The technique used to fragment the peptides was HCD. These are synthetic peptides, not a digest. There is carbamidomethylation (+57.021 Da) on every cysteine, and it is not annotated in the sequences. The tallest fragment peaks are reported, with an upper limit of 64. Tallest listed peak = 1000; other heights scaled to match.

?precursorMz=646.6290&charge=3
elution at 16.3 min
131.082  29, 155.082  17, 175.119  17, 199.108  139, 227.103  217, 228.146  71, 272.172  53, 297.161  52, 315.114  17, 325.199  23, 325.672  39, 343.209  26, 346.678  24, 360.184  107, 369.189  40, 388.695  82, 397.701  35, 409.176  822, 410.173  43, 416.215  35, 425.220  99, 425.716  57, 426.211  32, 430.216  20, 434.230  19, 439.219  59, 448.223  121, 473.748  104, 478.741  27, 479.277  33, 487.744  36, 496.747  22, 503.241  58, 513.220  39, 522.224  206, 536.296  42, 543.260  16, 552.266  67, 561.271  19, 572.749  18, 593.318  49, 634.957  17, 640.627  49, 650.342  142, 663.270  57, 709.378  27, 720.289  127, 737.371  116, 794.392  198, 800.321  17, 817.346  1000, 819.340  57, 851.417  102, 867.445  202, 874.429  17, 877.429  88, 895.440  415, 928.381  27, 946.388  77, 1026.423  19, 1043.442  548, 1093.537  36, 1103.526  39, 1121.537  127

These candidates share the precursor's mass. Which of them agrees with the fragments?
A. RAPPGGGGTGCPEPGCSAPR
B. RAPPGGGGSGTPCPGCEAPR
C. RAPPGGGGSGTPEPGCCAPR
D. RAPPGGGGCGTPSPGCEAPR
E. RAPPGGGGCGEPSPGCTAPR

Option C. b and y ions matched in the spectrum: 11 for A, 22 for B, 29 for C, 11 for D and 11 for E.

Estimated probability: 99%
Marked peaks: y1 at 175.119 | y2 at 272.172 | y3 at 343.209 | y4 at 503.241 | y5 at 663.270 | y6 at 720.289 | y7 at 817.346 | y7(2+) at 409.176 | y8 at 946.388 | y9 at 1043.442 | y9(2+) at 522.224 | y10(2+) at 572.749 | b2 at 228.146 | b3 at 325.199 | b5 at 479.277 | b6 at 536.296 | b7 at 593.318 | b7(2+) at 297.161 | b8 at 650.342 | b8(2+) at 325.672 | b9 at 737.371 | b9(2+) at 369.189 | b10 at 794.392 | b10(2+) at 397.701 | b11 at 895.440 | b11(2+) at 448.223 | b12(2+) at 496.747 | b13 at 1121.537 | b13(2+) at 561.271 | y7-NH3 at 800.321 | y8-H2O at 928.381 | y9-NH3 at 1026.423 | y9-H2O(2+) at 513.220 | b9-H2O(2+) at 360.184 | b10-H2O(2+) at 388.695 | b11-H2O at 877.429 | b11-H2O(2+) at 439.219 | b12-H2O(2+) at 487.744 | b13-H2O at 1103.526 | b13-H2O(2+) at 552.266 | a9 at 709.378 | a11 at 867.445 | a13 at 1093.537 | parent-H2O(3+) at 640.627 | int(PG) at 155.082 | int(TP) at 199.108 | int(PE) at 227.103 | int(PGC) at 315.114